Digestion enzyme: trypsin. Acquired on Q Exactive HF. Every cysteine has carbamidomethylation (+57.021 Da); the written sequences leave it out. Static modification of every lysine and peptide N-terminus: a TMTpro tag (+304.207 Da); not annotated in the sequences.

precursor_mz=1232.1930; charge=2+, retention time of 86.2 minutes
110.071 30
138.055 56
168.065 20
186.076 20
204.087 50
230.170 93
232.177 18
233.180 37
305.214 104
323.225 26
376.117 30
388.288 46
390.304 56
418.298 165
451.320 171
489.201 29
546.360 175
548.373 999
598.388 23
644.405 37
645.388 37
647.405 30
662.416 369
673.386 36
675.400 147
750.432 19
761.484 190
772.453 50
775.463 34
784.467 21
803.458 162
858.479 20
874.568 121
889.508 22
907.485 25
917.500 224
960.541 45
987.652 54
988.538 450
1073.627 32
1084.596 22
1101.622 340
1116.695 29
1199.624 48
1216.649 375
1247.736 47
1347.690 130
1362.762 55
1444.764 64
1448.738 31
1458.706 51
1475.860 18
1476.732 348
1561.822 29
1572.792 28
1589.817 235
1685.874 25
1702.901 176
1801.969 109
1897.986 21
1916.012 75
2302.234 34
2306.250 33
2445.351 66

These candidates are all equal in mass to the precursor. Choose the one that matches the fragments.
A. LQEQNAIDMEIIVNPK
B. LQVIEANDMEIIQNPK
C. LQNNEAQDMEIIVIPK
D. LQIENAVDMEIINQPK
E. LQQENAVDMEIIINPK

A, that is, LQEQNAIDMEIIVNPK. Compare the matched b and y ions: 23 for A, 7 for B, 5 for C, 5 for D and 11 for E.

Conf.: firm, 99%
Peak annotations: 451.320 = y_1; 548.373 = y_2; 662.416 = y_3; 761.484 = y_4; 874.568 = y_5; 987.652 = y_6; 1116.695 = y_7; 1247.736 = y_8; 1362.762 = y_9; 418.298 = b_1; 546.360 = b_2; 675.400 = b_3; 803.458 = b_4; 917.500 = b_5; 988.538 = b_6; 1101.622 = b_7; 1216.649 = b_8; 1347.690 = b_9; 1476.732 = b_10; 1589.817 = b_11; 1702.901 = b_12; 1801.969 = b_13; 1916.012 = b_14; 644.405 = y_3-H2O; 645.388 = y_3-NH3; 1084.596 = b_7-NH3; 1199.624 = b_8-NH3; 1572.792 = b_11-NH3; 1685.874 = b_12-NH3; 1897.986 = b_14-H2O; 390.304 = a_1; 647.405 = a_3; 775.463 = a_4; 889.508 = a_5; 960.541 = a_6; 1073.627 = a_7; 1448.738 = a_10; 1561.822 = a_11; 376.117 = internal DME; 489.201 = internal IDME; 305.214 = whole tag